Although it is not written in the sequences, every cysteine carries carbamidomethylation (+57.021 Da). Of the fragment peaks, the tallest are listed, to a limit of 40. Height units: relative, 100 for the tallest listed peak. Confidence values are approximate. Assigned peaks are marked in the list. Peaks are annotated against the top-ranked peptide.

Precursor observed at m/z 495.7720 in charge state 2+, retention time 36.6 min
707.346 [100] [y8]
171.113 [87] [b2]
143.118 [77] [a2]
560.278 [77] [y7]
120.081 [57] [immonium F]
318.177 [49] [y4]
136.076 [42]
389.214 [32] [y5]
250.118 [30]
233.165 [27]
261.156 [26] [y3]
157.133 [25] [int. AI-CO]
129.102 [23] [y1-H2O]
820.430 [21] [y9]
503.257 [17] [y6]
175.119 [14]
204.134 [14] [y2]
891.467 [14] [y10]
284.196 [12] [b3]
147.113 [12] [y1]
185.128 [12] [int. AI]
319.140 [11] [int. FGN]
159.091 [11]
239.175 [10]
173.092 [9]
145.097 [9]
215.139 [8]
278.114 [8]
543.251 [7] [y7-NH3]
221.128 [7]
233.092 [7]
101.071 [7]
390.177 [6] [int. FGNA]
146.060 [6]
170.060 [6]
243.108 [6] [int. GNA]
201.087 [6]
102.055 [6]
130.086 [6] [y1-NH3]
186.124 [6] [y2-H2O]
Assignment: VAIFGNAGGGK (confidence 0.99)
PTMs: none | Calculated mass: 989.5294 Da | Precursor error: +0.0 ppm | Matched intensity: 77% | Bonds covered: 10 of 10 | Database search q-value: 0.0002 | Source protein: Adenylate kinase (Synpcc7942_1634, Q31MQ5) | Location: 4-14 | Protein's organism: Synechococcus elongatus

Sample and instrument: organism=Synechococcus elongatus PCC 7942 = FACHB-805. Digestion protease: trypsin. Tandem mass spectra were obtained on Q Exactive.